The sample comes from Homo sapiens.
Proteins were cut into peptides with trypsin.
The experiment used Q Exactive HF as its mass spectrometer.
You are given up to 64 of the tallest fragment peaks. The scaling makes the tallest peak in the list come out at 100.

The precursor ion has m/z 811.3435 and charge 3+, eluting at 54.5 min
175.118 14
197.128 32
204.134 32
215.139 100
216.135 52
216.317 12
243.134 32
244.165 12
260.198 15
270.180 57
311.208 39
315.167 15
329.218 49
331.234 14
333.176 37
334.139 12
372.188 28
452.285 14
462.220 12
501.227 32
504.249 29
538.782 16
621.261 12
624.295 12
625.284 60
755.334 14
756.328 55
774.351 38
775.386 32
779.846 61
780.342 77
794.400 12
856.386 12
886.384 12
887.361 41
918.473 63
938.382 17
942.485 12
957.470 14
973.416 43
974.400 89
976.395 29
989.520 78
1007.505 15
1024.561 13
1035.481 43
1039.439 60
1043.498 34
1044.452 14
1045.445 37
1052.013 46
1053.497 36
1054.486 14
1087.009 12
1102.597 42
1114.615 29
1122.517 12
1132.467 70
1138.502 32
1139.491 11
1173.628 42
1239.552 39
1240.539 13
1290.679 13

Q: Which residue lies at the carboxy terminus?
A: Lysine [K].

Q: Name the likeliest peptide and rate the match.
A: ELFYKADGESC(+57.02)SASMMYQ(+0.98)EGK - 99%

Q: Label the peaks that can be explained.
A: 204.134 y2, 215.139 a2, 243.134 b2, 315.167 y3-H2O, 333.176 y3, 372.188 b3-H2O, 462.220 y4, 625.284 y5, 756.328 y6, 887.361 y7, 974.400 y8, 1035.481 b9-H2O, 1045.445 y9, 1053.497 b9, 1122.517 b10-H2O, 1132.467 y10

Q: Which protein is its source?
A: Antithrombin-III (SERPINC1, P01008), residues 269 to 289.